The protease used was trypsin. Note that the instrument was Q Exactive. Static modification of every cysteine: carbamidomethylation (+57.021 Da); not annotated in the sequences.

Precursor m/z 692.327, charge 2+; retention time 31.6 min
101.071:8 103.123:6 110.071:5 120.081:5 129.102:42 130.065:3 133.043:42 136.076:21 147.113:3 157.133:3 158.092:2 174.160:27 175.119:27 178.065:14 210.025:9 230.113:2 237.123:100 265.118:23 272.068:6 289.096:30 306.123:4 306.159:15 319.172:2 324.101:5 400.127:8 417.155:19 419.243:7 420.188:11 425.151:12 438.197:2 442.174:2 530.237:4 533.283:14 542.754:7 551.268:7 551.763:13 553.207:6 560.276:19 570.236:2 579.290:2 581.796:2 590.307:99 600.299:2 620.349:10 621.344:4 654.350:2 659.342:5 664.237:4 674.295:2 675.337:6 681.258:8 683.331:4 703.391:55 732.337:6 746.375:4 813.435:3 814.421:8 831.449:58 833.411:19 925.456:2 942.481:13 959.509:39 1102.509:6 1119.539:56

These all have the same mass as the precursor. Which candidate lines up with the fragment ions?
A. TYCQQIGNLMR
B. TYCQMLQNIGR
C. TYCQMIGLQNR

Candidate A. Looking at matched b and y ions, we get 13 for A, 8 for B and 8 for C.

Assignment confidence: secure
Ions assigned: 237.123 is a2, 590.307 is y5, 831.449 is y7, 1119.539 is y9, 703.391 is y6, 133.043 is Imm-C(cam), 959.509 is y8, 289.096 is internal-CQ, 175.119 is y1, 265.118 is b2, 136.076 is Imm-Y, 417.155 is internal-CQQ, 560.276 is y9 2+, 306.159 is y2, 533.283 is y4, 942.481 is y8-NH3, 551.763 is y9-NH3 2+, 425.151 is b3, 101.071 is Imm-Q, 814.421 is y7-NH3, 419.243 is y3, 1102.509 is y9-NH3, 553.207 is b4, 324.101 is internal-YC, 530.237 is internal-CQQI, 664.237 is b5-NH3, 158.092 is y1-NH3